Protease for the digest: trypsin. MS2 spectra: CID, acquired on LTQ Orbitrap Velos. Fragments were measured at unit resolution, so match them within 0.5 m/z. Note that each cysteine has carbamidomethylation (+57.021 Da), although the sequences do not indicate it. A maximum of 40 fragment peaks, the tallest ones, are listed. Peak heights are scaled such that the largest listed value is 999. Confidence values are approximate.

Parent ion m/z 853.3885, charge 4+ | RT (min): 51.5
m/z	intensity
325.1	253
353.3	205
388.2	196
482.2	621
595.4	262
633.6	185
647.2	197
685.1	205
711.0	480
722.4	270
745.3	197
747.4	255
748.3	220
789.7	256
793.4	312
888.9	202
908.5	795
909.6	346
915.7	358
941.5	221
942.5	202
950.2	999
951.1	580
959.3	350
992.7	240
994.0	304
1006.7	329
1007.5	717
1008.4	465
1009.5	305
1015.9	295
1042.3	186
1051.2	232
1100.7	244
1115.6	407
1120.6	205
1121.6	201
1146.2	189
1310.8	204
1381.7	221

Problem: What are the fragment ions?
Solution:
950.2 → b18-18^2
908.5 → y7
1007.5 → y8
711.0 → b20^3
1008.4 → y8 iso1
915.7 → b17^2
959.3 → b18^2
909.6 → y7 iso1
1006.7 → b19-18^2
793.4 → y6
994.0 → y16^2 or y26^3
1015.9 → b19^2
789.7 → y20^3
747.4 → b7
1100.7 → y29^3
1381.7 → y11
1120.6 → y9
685.1 → b13^2
888.9 → y23^3
647.2 → y5-17
388.2 → y3-18
1146.2 → b21^2

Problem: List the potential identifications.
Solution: (pyro)-QSSFKADVQAHGEGQEFSITCLVDEEEMKK
Conf.: fairly confident, 90%
Close rivals: none found

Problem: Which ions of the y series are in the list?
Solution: y6, y7, y8, y9, y11, y20, y23 and y29.

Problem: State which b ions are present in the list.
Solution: b7, b13, b17, b18, b19, b20 and b21.